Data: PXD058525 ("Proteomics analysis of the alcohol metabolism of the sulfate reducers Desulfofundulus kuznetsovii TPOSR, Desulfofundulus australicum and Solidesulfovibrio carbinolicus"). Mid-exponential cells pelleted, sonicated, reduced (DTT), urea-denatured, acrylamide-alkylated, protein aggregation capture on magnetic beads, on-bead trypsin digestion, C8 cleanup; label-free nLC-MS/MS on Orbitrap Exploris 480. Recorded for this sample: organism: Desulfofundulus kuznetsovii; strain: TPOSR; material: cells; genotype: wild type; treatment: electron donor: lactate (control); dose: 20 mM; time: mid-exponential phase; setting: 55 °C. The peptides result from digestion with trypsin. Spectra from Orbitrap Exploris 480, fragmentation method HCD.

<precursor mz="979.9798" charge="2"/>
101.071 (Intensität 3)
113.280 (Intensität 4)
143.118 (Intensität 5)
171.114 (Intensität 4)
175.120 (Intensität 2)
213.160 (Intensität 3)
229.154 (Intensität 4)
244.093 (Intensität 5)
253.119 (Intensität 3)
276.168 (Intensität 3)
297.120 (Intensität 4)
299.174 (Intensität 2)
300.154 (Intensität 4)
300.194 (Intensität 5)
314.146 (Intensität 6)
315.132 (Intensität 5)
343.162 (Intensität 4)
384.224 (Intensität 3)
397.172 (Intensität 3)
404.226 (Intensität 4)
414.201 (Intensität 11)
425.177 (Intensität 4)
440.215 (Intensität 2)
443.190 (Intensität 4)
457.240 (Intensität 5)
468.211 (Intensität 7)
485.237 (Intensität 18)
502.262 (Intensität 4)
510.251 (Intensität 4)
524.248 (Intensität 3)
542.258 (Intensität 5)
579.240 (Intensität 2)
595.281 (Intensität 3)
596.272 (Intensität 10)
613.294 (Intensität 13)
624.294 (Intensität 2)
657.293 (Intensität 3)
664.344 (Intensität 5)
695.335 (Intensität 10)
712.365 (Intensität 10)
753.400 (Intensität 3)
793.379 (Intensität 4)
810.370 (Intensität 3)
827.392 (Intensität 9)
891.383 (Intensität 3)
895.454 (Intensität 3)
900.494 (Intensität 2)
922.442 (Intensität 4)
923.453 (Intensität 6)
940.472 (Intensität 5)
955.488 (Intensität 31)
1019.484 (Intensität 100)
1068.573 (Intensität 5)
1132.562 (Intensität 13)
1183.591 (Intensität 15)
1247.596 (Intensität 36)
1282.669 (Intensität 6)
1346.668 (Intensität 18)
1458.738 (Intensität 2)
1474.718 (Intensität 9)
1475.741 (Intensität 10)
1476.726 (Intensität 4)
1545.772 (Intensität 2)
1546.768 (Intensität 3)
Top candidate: AVENAQVDIPEEM(+15.99)IQTR (secure)
Molecular formula: C81H135N23O31S
Mass error: +1.8 ppm
Intensity explained: 86%
Bonds covered: 14 of 16
Protein match: Trigger factor (tig, A0A1M6IYP4)
Location: 295-311
Neutral mass: 1957.945 Da
Fragment assignments:
mz,ion
101.071,imm Q
143.118,a2
171.114,b2
175.120,y1
244.093,int. EN
276.168,y2
297.120,int. ENA-H2O
299.174,int. AQV
300.154,b3
314.146,int. NAQ
315.132,int. ENA
343.162,int. VEN
397.172,b4-NH3
404.226,y3
414.201,b4
443.190,int. ENAQ
457.240,a5
468.211,b5-NH3
485.237,b5
510.251,y8 2+
595.281,b6-H2O
596.272,b6-NH3
613.294,b6
624.294,y10 2+
664.344,y5
695.335,b7-NH3
712.365,b7
793.379,y6
810.370,b8-NH3
827.392,b8
922.442,y7
923.453,b9-NH3
940.472,b9
955.488,y8-CH4SO
1019.484,y8
1068.573,y9-CH4SO
1132.562,y9
1183.591,y10-CH4SO
1247.596,y10
1282.669,y11-CH4SO
1346.668,y11
1474.718,y12
1545.772,y13
1546.768,y13 13C